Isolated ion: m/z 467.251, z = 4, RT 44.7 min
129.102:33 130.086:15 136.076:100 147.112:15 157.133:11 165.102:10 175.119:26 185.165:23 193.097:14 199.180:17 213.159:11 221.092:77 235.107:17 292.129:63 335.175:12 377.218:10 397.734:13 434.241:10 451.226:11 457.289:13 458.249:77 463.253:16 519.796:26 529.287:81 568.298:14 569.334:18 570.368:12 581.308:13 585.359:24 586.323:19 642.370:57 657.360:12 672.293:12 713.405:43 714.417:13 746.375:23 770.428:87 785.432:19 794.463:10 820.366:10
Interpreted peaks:
| m/z | ion |
|---|---|
| 147.11 | y1 +K |
| 457.29 | y4 +GRP |
| 570.37 | y5 +L |
| 794.46 | y7 +SH |
| 397.73 | y7^2 |
| 463.25 | y8^2 +M |
| 519.80 | y9^2 +L |
| 569.33 | y10^2 +V |
| 213.16 | b2 +VL |
| 129.10 | y1-H2O |
| 130.09 | y1-NH3 |
| 185.17 | a2 |
Assignment: VLEDGGSAVLMSHLGRPK
Est. probability: 90%
PTMs: none
Intensity explained: 19%
Bonds covered: 8 of 17
Measured neutral mass: 1864.975 Da
Order taken from the database: V1-L2, E3-A8, S12-H13, G15-P17
Likely interfering peptide: YGALAPWR [z=2] - y1 175.12, b2 221.09, b3 292.13, y3 458.25, y4 529.29, y5 642.37, y6 713.41, y7 770.43

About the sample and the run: The sample was obtained from Maribacter sp. MAR_2009_72. Recorded for this sample: strain: MAR_2009_72 (DSM 29384); material: cells; medium: HaHa_100V with 0.3 g/L casamino acids; treatment: galactose; dose: 2 g/L; time: harvest at OD600 0.25. Protease used: trypsin. Instrument: Q Exactive HF; fragmentation: HCD.